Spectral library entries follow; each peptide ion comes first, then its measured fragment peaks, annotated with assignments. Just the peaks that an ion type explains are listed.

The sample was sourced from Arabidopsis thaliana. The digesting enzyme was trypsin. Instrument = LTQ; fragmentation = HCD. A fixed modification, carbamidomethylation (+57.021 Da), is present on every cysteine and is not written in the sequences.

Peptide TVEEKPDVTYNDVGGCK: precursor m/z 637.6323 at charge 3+
129.10;48 (y1-H2O)
130.09;3 (y1-NH3)
136.08;27 (Imm-Y)
147.11;9 (y1)
173.13;100 (a2)
201.12;28 (b2)
307.14;4 (y2)
312.16;3 (b3-H2O)
364.16;4 (y3)
421.19;17 (y4)
520.25;13 (y5)
635.28;9 (y6)
726.84;4 (y13²⁺)
749.32;14 (y7)
799.38;3 (b7)
846.88;7 (y15-H2O²⁺)
855.89;5 (y15²⁺)
856.39;7 (y15²⁺ M+1)
898.45;3 (b8)
912.39;8 (y8)
999.51;3 (b9)
1013.43;6 (y9)
1324.58;11 (y12)
Probability: 0.99